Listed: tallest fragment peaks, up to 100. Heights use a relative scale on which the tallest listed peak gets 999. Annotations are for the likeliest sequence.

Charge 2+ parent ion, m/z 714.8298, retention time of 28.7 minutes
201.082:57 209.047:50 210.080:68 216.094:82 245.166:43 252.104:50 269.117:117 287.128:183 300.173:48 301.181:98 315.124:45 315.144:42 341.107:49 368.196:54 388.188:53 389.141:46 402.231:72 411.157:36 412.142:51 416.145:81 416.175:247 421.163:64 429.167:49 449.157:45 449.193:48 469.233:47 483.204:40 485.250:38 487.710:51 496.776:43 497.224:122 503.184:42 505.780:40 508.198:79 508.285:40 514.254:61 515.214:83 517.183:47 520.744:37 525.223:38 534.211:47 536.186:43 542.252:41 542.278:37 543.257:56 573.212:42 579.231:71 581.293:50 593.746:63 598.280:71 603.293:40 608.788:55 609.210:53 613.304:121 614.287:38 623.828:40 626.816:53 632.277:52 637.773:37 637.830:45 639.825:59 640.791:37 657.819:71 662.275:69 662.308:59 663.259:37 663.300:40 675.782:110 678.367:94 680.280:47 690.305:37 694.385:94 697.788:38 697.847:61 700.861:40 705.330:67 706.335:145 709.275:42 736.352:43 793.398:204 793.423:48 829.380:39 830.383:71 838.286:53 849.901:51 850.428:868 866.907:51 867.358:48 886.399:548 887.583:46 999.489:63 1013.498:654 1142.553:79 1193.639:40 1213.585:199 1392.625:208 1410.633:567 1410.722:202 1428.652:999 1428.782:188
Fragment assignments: 216.09 -> b2, 402.23 -> y4, 416.18 -> b4, 579.23 -> b5, 598.28 -> y11-H2O^2, 657.82 -> y12^2, 706.34 -> p-NH3^2, 793.40 -> y7, 850.43 -> y8, 1013.50 -> y9, 1142.55 -> y10, 1213.59 -> y11, 1428.65 -> p
Proposed peptide: NTAEYGDYITGPK (confident, 99%)
PTMs: none; Calculated mass: 1427.6569 Da; Error: -8.3 ppm; Intensity explained: 37%; Bonds covered: 7 of 12; Neutral mass: 1427.645 Da; Peptide ends: one end was not made by the enzyme; Order taken from the database: D7-I9, T10-K13

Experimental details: Enzymatic digestion was performed using trypsin.